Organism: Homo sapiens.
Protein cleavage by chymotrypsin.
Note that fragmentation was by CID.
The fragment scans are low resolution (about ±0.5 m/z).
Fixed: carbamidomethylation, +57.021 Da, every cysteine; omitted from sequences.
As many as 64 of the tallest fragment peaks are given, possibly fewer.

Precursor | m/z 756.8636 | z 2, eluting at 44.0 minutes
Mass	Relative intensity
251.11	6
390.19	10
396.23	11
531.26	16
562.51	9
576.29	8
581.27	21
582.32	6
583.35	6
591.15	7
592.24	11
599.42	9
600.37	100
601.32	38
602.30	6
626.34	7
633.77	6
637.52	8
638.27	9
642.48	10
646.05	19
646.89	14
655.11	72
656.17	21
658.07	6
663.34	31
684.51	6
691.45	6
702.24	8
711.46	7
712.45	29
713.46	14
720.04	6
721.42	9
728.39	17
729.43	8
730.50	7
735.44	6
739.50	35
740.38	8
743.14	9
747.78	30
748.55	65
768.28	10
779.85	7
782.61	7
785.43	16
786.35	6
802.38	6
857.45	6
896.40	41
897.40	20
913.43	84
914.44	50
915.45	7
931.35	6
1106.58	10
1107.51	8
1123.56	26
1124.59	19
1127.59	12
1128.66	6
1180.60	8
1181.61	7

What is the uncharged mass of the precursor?
By the relation M = (m/z − 1.00728) × 2, M is 1511.713 Da.

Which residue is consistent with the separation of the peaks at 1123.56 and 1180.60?
The observed gap, 57.04, agrees with the residue mass of glycine (G), 57.02.

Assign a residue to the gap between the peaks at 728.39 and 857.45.
Gap: 129.06 | Match: glutamate (E) | Residue mass: 129.04

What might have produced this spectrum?
QRNEQEQPLGQW
Est. probability: 99%

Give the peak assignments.
390.19 [y3]; 600.37 [y5]; 728.39 [y6]; 857.45 [y7]; 785.43 [b6]; 913.43 [b7]; 1123.56 [b9]; 562.51 [b9++]; 1180.60 [b10]; 655.11 [b11++]; 583.35 [y5-NH3]; 711.46 [y6-NH3]; 638.27 [b5-H2O]; 768.28 [b6-NH3]; 896.40 [b7-NH3]; 1106.58 [b9-NH3]; 747.78 [precursor-H2O++]; 601.32 [y5 iso1]; 729.43 [y6 iso1]; 786.35 [b6 iso1]; 897.40 [b7-NH3 iso1]; 914.44 [b7 iso1]; 1107.51 [b9-NH3 iso1]; 1124.59 [b9 iso1]; 1181.61 [b10 iso1]

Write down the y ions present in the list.
y3, y5, y6 and y7.